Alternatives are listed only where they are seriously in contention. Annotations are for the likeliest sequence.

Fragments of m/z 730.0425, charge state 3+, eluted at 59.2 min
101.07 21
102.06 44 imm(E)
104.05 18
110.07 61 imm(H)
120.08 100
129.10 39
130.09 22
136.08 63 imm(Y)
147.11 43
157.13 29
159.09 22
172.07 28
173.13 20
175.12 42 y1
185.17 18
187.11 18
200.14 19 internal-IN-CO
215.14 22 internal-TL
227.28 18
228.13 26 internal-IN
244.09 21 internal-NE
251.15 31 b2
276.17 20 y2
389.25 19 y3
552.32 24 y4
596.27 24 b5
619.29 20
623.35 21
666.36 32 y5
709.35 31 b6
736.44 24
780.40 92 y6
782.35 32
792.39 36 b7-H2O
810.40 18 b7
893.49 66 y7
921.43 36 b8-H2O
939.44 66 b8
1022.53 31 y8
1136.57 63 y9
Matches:
1) LHEDTLTEINELNNYLTR [fairly high]
Modifications: none
Chemical formula: C94H150N26O34
Monoisotopic mass: 2187.0808 Da
Share of listed intensity explained: 64%
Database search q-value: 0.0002
Termini: one end was not made by the enzyme
Order not fixed by the main ion series: L1-H2, E3-T5

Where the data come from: Cleaved with trypsin. The method of fragmentation was HCD.